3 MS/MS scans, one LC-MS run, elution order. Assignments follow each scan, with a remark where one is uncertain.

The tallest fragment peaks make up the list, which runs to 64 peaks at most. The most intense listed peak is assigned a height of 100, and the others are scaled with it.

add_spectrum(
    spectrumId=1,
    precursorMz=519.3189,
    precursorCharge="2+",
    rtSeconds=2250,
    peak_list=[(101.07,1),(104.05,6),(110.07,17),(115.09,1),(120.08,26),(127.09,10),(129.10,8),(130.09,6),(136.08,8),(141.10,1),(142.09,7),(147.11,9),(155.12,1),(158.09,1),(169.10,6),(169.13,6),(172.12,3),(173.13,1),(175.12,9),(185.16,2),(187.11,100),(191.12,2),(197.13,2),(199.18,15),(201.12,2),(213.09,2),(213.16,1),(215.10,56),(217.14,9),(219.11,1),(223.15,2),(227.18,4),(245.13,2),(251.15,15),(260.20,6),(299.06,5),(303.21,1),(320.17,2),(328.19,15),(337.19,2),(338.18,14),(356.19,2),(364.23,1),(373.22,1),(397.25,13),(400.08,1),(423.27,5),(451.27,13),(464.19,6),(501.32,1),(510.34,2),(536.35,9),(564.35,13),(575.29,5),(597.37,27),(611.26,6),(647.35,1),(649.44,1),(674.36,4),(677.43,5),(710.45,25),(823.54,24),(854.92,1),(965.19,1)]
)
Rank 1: DVLLSLHLK - high
Formula: C48H84N12O13
Fragment annotation: Imm-H at 110.07; y1-H2O at 129.10; y1-NH3 at 130.09; y1 at 147.11; LS-CO internal at 173.13; VL-CO internal at 185.16; a2 at 187.11; LL-CO internal at 199.18; LS internal at 201.12; VL internal at 213.16; b2 at 215.10; LH-CO internal at 223.15; LL internal at 227.18; LH internal at 251.15; y2 at 260.20; SLH-H2O internal at 320.17; b3 at 328.19; SLH internal at 338.18; LHL internal at 364.23; y3 at 397.25; LSLH internal at 451.27; y4 at 510.34; y5 at 597.37; y6 at 710.45; y7 at 823.54

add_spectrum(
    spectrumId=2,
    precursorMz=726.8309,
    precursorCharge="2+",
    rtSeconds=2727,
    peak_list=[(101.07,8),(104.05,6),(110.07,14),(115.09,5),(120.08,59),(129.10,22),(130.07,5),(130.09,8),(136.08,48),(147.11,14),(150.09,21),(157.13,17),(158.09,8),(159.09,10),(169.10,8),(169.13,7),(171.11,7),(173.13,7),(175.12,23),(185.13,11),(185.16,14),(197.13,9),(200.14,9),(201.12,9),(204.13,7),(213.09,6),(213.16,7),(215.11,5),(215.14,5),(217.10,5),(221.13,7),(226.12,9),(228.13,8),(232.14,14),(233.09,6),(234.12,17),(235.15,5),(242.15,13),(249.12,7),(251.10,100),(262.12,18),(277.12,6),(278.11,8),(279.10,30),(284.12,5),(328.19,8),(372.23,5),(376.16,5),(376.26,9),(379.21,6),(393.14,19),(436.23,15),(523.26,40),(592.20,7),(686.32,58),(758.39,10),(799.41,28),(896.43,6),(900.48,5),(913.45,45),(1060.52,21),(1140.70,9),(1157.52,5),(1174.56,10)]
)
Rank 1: unidentified

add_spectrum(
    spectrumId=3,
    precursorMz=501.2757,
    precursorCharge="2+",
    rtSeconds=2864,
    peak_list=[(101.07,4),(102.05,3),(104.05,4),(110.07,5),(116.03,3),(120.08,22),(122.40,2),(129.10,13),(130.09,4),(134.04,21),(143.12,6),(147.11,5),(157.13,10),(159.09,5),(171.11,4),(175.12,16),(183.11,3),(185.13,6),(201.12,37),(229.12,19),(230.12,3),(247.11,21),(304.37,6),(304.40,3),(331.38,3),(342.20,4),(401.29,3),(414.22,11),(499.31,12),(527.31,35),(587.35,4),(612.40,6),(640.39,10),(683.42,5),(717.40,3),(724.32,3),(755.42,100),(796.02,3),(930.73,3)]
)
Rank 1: unassigned

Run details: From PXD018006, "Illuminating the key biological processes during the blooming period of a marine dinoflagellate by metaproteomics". Organism of origin: Prorocentrum donghaiense. Sample details: material: cells (field phytoplankton); setting: coastal sea, dinoflagellate bloom area; extract: tryptic peptides, high-pH reversed-phase fraction. Proteins were subjected to digestion with trypsin. Mass spectrometer Q Exactive HF, fragmentation HCD.